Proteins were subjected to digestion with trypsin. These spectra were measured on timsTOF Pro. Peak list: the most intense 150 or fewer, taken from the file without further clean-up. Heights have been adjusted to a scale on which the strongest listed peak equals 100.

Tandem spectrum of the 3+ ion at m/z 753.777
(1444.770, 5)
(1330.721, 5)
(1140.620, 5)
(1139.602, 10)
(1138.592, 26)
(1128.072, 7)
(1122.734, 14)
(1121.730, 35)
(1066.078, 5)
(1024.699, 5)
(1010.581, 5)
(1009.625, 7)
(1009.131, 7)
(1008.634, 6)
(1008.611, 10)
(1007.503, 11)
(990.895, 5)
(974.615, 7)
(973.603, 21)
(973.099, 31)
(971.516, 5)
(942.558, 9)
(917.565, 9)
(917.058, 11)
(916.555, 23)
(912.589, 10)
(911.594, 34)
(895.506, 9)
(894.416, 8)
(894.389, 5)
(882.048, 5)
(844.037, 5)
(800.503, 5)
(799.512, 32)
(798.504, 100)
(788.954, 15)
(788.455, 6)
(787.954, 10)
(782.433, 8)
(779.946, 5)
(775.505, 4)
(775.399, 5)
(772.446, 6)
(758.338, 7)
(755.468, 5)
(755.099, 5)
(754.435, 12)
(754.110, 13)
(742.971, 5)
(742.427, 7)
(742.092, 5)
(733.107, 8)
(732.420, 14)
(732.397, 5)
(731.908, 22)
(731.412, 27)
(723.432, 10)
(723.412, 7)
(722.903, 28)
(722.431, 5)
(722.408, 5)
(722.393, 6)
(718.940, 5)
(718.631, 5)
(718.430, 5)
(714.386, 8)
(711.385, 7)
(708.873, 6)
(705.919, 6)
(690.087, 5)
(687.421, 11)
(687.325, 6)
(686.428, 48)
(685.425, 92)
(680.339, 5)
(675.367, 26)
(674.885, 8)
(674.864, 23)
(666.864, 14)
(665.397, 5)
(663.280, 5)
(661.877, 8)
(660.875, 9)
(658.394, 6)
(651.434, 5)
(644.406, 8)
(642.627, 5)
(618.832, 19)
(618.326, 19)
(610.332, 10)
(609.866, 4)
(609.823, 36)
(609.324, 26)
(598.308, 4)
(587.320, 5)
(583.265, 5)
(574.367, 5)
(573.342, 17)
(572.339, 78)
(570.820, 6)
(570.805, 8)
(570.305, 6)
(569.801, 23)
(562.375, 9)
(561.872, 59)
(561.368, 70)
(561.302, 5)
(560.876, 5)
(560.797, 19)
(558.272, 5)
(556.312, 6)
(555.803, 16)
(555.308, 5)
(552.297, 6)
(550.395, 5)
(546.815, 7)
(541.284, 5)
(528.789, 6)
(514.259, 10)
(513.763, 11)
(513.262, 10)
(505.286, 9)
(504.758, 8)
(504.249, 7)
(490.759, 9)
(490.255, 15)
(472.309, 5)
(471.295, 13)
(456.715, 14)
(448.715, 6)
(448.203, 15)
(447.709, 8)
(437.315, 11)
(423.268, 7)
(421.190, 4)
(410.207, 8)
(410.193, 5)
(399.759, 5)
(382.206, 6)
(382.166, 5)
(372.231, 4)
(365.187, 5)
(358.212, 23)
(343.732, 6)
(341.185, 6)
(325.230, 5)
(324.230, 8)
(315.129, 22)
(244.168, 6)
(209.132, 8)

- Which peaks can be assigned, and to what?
  244.168	y2
315.129	b3
324.230	int ILP
341.185	y3-NH3
358.212	y3
399.759	y7^2+
410.207	b4-H2O
437.315	int ILPL
447.709	b8-H2O^2+
448.203	b8-NH3^2+
456.715	b8^2+
471.295	y4
504.249	b9-H2O^2+
513.262	b9^2+
513.763	b9^2+ iso1
550.395	int PLLLL
555.308	y5-NH3
560.797	b10-H2O^2+
561.302	b10-H2O^2+ iso1
561.368	y10^2+
561.872	y10^2+ iso1
562.375	y10^2+ iso2
569.801	b10^2+
570.305	b10^2+ iso1
570.805	b10^2+ iso2
572.339	y5
573.342	y5 iso1
609.324	b11-H2O^2+
609.823	b11-NH3^2+
618.326	b11^2+
618.832	b11^2+ iso1
674.864	b12^2+
675.367	b12^2+ iso1
685.425	y6
686.428	y6 iso1
722.408	b13-H2O^2+
722.903	b13-NH3^2+
731.412	b13^2+
731.908	b13^2+ iso1
742.971	y13^2+
758.338	b7-NH3
787.954	b14^2+
788.455	b14^2+ iso1
798.504	y7
799.512	y7 iso1
894.416	b8-H2O
911.594	y8
916.555	y16^2+
917.058	y16^2+ iso1
917.565	y16^2+ iso2
942.558	b17-H2O^2+
973.099	y17^2+
973.603	y17^2+ iso1
1007.503	b9-H2O
1008.611	y18^2+
1121.730	y10
1122.734	y10 iso1
1138.592	b10
1139.602	b10 iso1
1330.721	b12-H2O
1444.770	b13-NH3

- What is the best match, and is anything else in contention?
  ENALM[+15.9949]SLHILPLLLLTLNPK
Certainty: very strong, 99%

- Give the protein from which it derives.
  NADH-ubiquinone oxidoreductase chain 4 (MT-ND4, P03910), residues 433 to 452; the same sequence is also encoded elsewhere (other genes: 1).

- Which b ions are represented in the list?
  b3, b8, b9, b10, b11, b12, b13 and b14.

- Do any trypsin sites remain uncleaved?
  Count: 0.